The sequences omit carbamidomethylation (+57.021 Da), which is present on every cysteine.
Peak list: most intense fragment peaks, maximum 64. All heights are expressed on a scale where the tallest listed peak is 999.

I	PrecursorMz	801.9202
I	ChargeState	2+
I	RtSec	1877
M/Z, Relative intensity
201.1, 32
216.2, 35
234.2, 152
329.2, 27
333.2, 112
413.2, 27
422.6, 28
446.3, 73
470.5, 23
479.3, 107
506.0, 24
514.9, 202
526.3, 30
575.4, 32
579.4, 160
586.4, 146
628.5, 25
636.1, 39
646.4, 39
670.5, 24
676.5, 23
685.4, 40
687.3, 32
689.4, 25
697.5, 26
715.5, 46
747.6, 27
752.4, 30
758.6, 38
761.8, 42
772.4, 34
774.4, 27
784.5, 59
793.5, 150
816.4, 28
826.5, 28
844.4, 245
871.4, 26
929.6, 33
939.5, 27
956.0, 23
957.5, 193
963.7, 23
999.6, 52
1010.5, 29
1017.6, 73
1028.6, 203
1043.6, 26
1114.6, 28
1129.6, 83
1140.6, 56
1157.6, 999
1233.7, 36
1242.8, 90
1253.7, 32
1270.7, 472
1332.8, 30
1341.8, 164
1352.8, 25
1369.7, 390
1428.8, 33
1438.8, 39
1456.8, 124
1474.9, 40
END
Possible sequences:
* NRVTDEEIAEIVSK [very high]
Calculated mass: 1601.8261 Da; Share of listed intensity explained: 84%; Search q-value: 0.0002
Ions assigned: 1157.6 is b10, 1270.7 is b11, 1369.7 is b12, 844.4 is b7, 1028.6 is b9, 514.9 is b9++, 957.5 is b8, 1341.8 is a12, 579.4 is b10++, 234.2 is y2, 586.4 is b5, 1456.8 is b13, 333.2 is y3, 479.3 is b8++, 1242.8 is a11, 1129.6 is a10, 446.3 is y4, 1017.6 is y9, 1140.6 is b10-NH3, 999.6 is y9-H2O, 715.5 is b6, 646.4 is y6, 1438.8 is b13-H2O, 1233.7 is y11, 216.2 is y2-H2O, 929.6 is a8, 1428.8 is a13, 1253.7 is b11-NH3, 575.4 is y5, 687.3 is a6, 1332.8 is y12, 1010.5 is b9-H2O, 1114.6 is y10-H2O, 816.4 is a7, 826.5 is b7-H2O, 939.5 is b8-H2O, 697.5 is b6-H2O, 1352.8 is b12-NH3

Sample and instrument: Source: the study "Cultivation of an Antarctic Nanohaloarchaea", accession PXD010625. Conditions of this sample: run type: fraction series; organism: Candidatus Nanohaloarchaeum antarcticus with Halorubrum lacusprofundi (enrichment co-culture); material: cells (whole cell protein extract); extract: SDS-PAGE gel slice, in-gel trypsin digest; fraction: gel slice 95-175 kDa. Protease: trypsin. Mass spectrometer used: Orbitrap Fusion Lumos. Fragment m/z values are accurate only to about 0.5.